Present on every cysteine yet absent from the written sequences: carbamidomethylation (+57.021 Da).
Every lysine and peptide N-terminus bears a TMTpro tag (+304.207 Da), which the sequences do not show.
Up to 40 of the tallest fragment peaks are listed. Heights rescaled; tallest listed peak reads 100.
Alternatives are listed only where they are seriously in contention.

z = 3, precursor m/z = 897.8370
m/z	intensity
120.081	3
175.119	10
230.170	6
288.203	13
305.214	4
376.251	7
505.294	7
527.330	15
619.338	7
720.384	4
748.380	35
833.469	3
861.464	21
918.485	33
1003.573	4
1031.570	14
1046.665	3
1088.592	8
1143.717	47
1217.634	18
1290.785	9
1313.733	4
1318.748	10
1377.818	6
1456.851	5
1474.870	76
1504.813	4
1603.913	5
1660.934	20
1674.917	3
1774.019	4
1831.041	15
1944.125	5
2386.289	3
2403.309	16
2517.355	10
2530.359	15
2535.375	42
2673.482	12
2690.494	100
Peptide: AENEIGIGEPSFPSKPAIAR
Match confidence: very high
PTMs: only the fixed ones | Formula: C108[13C]14H197N27[15N]4O36 | Calculated mass: 2690.4889 Da | Explained intensity: 62% | Bonds covered: 15 of 19 | From protein: Titin (TTN, A0A9F5I8Y1) | Neutral mass: 2690.489 Da
Annotated peaks:
- 120.081: imm(F)
- 175.119: y1
- 305.214: cleaved tag
- 376.251: b1
- 505.294: b2
- 527.330: y5
- 619.338: b3
- 720.384: a4
- 748.380: b4
- 833.469: a5
- 861.464: b5
- 918.485: b6
- 1003.573: a7
- 1031.570: b7
- 1046.665: y7
- 1088.592: b8
- 1143.717: y8
- 1217.634: b9
- 1290.785: y9
- 1377.818: y10
- 1456.851: y11-H2O
- 1474.870: y11
- 1603.913: y12
- 1660.934: y13
- 1774.019: y14
- 1831.041: y15
- 1944.125: y16

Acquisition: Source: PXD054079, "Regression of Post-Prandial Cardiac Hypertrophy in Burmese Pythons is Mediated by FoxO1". Species sampled: Python bivittatus. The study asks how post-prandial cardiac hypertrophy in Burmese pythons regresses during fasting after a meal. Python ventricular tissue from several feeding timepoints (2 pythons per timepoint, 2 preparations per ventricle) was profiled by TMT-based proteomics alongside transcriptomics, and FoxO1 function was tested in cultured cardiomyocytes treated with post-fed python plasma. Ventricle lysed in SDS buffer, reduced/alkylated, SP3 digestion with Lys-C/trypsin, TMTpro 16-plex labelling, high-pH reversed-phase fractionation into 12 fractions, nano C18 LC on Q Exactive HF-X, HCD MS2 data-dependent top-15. Conditions of this sample: material: heart ventricle tissue; mixed: pooled feeding timepoints (TMT multiplex). Digestion of the proteins employed trypsin. Measured on Q Exactive HF-X. Charge deconvolution was applied to those fragments whose charge was readable.